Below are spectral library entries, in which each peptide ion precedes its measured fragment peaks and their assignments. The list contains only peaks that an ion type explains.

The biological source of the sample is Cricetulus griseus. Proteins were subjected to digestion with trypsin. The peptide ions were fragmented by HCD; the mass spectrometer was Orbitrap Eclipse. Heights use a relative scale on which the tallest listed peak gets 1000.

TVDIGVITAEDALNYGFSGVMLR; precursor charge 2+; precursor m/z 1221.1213
173.127 <124> a2;
175.119 <130> y1;
201.123 <209> b2;
270.182 <103> internal IGV;
286.140 <115> internal DIG;
288.203 <68> y2;
316.150 <557> b3;
385.206 <185> internal VDIG;
401.240 <79> a4;
419.242 <191> y3;
429.233 <99> b4;
468.245 <352> b5-H2O;
486.257 <264> b5;
557.326 <102> a6;
567.313 <364> b6-H2O;
575.333 <113> y5;
585.323 <338> b6;
662.369 <209> y6;
670.410 <43> a7;
680.396 <110> b7-H2O;
698.408 <102> b7;
781.442 <73> b8-H2O;
799.455 <59> b8;
809.435 <128> y7;
852.479 <59> b9-H2O;
866.457 <438> y8;
1029.516 <318> y9;
1143.559 <474> y10;
1185.593 <46> b12;
1256.647 <264> y11;
1327.674 <392> y12;
1442.711 <403> y13;
1571.758 <488> y14;
1642.793 <506> y15;
1725.814 <61> y16-H2O;
1726.831 <74> y16-NH3;
1743.848 <1000> y16;
1838.905 <48> y17-H2O;
1856.922 <622> y17;
1955.968 <85> y18;
2013.019 <257> y19
Confidence in the match: 99%

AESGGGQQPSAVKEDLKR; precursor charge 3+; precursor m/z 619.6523
173.092 <585> a2;
175.118 <186> y1;
201.086 <438> b2;
243.107 <64> internal GGQ;
288.119 <59> b3;
345.139 <91> b4;
416.296 <73> y3;
552.955 <70> y16+++;
571.828 <428> y10++;
613.652 <73> precursor-H2O+++;
627.350 <293> y11-NH3++;
660.370 <62> y5;
728.398 <171> y13++;
756.908 <248> y14++;
785.418 <308> y15++;
788.460 <91> y6;
820.428 <142> y16-NH3++;
828.936 <1000> y16++;
1142.648 <410> y10
Confidence in the match: 99%

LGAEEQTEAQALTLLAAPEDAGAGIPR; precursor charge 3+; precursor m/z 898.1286
187.143 <57> internal LT-CO;
197.127 <35> internal LT-H2O;
215.140 <72> internal LT;
227.176 <26> internal LL;
268.165 <97> internal GIP;
272.171 <86> y2;
328.224 <71> internal LTL;
371.190 <23> b4;
442.281 <44> y4;
491.748 <127> y10++;
570.333 <37> y6;
628.291 <29> b6;
641.372 <88> y7;
756.398 <63> y8;
858.392 <69> b8;
929.415 <49> b9;
982.492 <1000> y10;
1053.534 <403> y11;
1057.464 <137> b10;
1124.566 <300> y12;
1128.513 <150> b11;
1237.644 <138> y13;
1241.590 <56> b12;
1324.628 <217> b13-H2O;
1342.648 <46> b13;
1343.648 <50> b13 iso1;
1350.735 <34> y14
Confidence in the match: 99%

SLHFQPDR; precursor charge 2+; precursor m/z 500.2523
110.071 <942> immonium H;
120.081 <78> immonium F;
173.128 <357> a2;
175.119 <563> y1;
201.124 <73> b2;
226.119 <76> internal QP;
234.124 <68> b4-H2O++;
257.139 <72> internal HF-CO;
285.134 <108> internal HF;
320.172 <148> b3-H2O;
338.182 <311> b3;
370.175 <53> y3-NH3;
387.198 <221> y3;
400.195 <1000> y6++;
456.738 <77> y7++;
485.258 <201> b4;
491.247 <62> precursor-H2O++;
497.251 <56> y4-H2O;
498.237 <52> y4-NH3;
515.255 <235> y4;
613.314 <53> b5;
662.323 <835> y5;
799.381 <277> y6
Confidence in the match: 99%

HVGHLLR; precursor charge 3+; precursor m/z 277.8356
110.071 <1000> immonium H;
175.118 <248> y1;
195.088 <47> internal GH;
209.141 <73> a2;
216.111 <167> b4++;
237.135 <128> b2;
266.163 <64> a3;
269.678 <205> y4++;
276.146 <86> b3-H2O;
288.203 <461> y2;
294.156 <103> b3;
298.187 <154> y5++;
347.720 <87> y6++;
401.285 <358> y3;
403.219 <96> a4;
431.214 <154> b4;
595.369 <55> y5
Confidence in the match: 99%